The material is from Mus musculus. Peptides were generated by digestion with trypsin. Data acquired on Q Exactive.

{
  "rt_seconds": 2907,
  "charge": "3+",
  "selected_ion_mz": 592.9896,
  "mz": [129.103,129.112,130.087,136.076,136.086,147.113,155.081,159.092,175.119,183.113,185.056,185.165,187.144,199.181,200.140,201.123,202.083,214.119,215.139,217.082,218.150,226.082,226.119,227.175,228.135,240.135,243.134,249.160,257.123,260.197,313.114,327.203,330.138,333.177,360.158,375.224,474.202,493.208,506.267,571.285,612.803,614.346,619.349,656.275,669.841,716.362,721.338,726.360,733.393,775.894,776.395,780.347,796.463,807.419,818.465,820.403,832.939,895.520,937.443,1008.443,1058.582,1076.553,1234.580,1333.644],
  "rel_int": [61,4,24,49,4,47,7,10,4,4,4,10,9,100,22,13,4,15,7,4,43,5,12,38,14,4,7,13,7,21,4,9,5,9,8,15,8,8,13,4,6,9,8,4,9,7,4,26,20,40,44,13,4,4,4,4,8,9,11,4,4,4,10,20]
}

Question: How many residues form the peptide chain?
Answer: Residue count: 15.

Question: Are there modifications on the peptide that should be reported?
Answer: Yes. Mods: carbamidomethylation on C12.

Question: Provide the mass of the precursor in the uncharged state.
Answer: Multiplying (m/z − 1.00728) by 3 gives a neutral mass of 1775.947 Da.

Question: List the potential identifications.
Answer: LIVNLMRPLAYC[Carbamidomethyl]DAK
ID confidence: 99%
Runners-up: none in contention

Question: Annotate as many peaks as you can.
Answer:
129.10  y1-H2O
130.09  y1-NH3
136.08  imm Y
147.11  y1
199.18  a2
200.14  y2-H2O
201.12  y2-NH3
214.12  int(VN)
218.15  y2
227.18  b2
228.14  int(NL)
327.20  int(IVN)
333.18  y3
493.21  y4
612.80  y10^2+
656.28  y5
726.36  y12^2+
775.89  y13^2+
776.40  y13^2+ iso1
807.42  b14-NH3^2+
937.44  y8

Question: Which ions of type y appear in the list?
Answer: y1, y2, y3, y4, y5, y8, y10, y12 and y13.

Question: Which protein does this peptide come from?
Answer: Annexin A6 (Anxa6, P14824), residues 85 to 99 (other genes whose proteins hold it: 1).

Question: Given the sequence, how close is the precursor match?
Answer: Calculated m/z: 592.9882; error: +2.4 ppm.